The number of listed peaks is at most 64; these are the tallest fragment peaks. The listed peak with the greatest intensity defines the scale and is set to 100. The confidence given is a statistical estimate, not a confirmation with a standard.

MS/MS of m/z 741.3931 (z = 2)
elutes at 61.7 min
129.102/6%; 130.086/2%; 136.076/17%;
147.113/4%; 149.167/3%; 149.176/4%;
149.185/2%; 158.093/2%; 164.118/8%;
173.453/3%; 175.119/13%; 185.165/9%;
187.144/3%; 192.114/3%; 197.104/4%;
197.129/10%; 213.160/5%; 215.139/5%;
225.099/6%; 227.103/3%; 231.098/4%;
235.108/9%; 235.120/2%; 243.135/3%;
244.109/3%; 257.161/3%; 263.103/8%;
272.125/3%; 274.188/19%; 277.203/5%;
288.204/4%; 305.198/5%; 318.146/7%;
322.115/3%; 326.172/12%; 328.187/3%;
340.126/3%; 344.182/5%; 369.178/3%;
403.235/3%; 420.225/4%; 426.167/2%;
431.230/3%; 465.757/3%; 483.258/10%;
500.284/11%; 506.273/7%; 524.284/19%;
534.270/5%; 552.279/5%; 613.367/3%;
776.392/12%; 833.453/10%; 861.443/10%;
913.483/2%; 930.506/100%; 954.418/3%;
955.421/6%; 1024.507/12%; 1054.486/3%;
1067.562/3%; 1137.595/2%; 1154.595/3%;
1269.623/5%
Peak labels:
175.119	y1 +R
274.188	y2 +V
403.235	y3 +E
500.284	y4 +P
613.367	y5 +I
833.453	y7 +GY
930.506	y8 +P
465.757	y8^2
1067.562	y9 +H
1154.595	y10 +S
1269.623	y11 +N(+0.98)
213.160	b2 +VI
328.187	b3 +N(+0.98)
552.279	b5 +SH
158.093	y1-NH3
257.161	y2-NH3
483.258	y4-NH3
913.483	y8-NH3
534.270	b5-H2O
185.165	a2
524.284	a5
197.104	internal SH-CO
225.099	internal SH
227.103	internal PE
235.120	internal HP
318.146	internal PGY
322.115	internal N(+0.98)SH-H2O
326.172	internal PEV
340.126	internal N(+0.98)SH
431.230	internal PGYI
136.076	imm Y
Peptide candidates:
1. VIN(+0.98)SHPGYIPEVR (prob. 99%)
Formula: C67H104N18O20
Monoisotopic mass: 1480.7674 Da
Error: +2.8 ppm
Source protein: phosphoribosylglycinamide formyltransferase 1 (purN, D5RFG8)
Measured neutral mass: 1480.772 Da
Residues whose order the peaks leave open: V1-I2, G7-Y8

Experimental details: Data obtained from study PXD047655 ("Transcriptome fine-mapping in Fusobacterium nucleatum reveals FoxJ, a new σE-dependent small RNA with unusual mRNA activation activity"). This one is from Fusobacterium nucleatum subsp. nucleatum ATCC 23726. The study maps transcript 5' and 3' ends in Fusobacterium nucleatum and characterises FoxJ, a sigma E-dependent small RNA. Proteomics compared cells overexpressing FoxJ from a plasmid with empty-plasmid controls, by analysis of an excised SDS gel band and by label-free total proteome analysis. Conditions of this sample: strain: ATCC 23726; material: cells; genome: NZ_CP028109.1. The proteins had been digested by trypsin. MS instrument: Orbitrap Fusion | fragmentation: HCD.